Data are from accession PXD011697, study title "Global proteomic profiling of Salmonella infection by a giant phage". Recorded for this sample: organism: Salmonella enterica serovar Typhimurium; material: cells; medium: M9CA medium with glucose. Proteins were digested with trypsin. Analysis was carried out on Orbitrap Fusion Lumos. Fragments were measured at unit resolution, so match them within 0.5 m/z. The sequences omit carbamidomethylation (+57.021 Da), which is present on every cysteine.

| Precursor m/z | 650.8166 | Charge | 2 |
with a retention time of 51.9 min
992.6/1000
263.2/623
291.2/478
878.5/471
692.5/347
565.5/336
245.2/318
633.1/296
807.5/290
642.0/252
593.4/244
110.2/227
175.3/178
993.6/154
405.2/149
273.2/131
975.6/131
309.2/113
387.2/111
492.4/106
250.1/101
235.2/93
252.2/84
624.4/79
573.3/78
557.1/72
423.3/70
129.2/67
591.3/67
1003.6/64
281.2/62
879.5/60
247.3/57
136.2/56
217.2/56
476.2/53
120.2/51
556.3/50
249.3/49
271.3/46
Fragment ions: 175.3 y(1) +R, 492.4 y(4) +GFI, 593.4 y(5) +T, 692.5 y(6) +V, 807.5 y(7) +D, 878.5 y(8) +A, 992.6 y(9) +N, 565.5 y(10)^2 +H, 309.2 b(2) +[Acetyl]-EH, 423.3 b(3) +N, 271.3 y(2)-NH3, 975.6 y(9)-NH3, 291.2 b(2)-H2O, 405.2 b(3)-H2O, 476.2 b(4)-H2O, 591.3 b(5)-H2O, 281.2 a(2), 642.0 precursor-H2O^2, 110.2 imm. H, 120.2 imm. F, 879.5 y(8) M+1, 993.6 y(9) M+1
Plausible peptides:
1. [Acetyl]-EHNADVTGFIR (confidence 85%)
2. something unlisted (confidence 15%)
PTMs: acetylation on the N-terminus; Calculated mass: 1299.6208 Da; Precursor error: -1.6 ppm; Share of listed intensity explained: 67%; Cleavages seen: 8 of 10; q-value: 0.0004; Order taken from the database: G8-I10